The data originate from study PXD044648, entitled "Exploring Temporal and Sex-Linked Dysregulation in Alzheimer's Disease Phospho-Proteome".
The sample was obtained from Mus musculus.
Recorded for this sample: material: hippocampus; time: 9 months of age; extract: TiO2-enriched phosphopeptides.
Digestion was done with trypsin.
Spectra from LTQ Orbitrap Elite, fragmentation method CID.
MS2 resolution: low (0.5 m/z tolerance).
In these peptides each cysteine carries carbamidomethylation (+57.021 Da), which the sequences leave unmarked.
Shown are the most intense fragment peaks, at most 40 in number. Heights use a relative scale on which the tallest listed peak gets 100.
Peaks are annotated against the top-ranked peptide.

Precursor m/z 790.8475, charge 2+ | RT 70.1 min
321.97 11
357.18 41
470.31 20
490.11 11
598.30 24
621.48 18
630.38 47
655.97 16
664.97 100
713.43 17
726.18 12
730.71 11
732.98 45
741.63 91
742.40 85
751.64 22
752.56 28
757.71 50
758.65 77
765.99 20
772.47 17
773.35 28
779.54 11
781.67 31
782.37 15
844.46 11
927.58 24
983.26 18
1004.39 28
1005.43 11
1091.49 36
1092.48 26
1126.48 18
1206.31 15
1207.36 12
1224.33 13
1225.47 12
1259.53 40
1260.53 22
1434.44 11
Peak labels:
357.18 → y3
470.31 → y4
598.30 → y5
713.43 → y6
844.46 → y7
1004.39 → y8
1091.49 → y9
1259.53 → y11
630.38 → y11²⁺
321.97 → b3
490.11 → b5
983.26 → b9
1224.33 → b11
1434.44 → b13
621.48 → y11-H2O²⁺
664.97 → y12-H3PO4²⁺
1126.48 → b11-H3PO4
1206.31 → b11-H2O
741.63 → parent-H3PO4²⁺
781.67 → parent-H2O²⁺
1005.43 → y8+i
1092.48 → y9+i
1225.47 → b11+i
1260.53 → y11+i
Peptide call: GPS[+79.9663]PASCMDQLPIK
Confidence: confident
Error: +1.8 ppm
Bond coverage: 9 of 13
From protein: Synaptotagmin-11 (Syt11, Q9R0N3)
Position in protein: 111-124
Organism: Mus musculus
Observed mass: 1579.680 Da